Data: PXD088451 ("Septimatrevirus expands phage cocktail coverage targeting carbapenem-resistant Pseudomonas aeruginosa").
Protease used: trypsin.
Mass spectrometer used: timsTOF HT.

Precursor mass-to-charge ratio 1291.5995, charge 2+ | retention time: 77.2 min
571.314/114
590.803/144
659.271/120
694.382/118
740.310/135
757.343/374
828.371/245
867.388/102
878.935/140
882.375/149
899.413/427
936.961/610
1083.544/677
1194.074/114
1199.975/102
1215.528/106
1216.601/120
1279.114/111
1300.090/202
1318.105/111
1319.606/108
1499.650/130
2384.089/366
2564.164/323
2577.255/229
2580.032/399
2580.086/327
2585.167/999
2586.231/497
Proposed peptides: {"NEEGEVVAAGDDEALPEYLYSGVR": "low"}
Neutral mass: 2581.184 Da
Fragment matches: 694.382 is y6+, 740.310 is b7-NH3+, 757.343 is b7+, 828.371 is b8+, 882.375 is b9-NH3+, 899.413 is b9+, 1083.544 is y9+, 1499.650 is b15+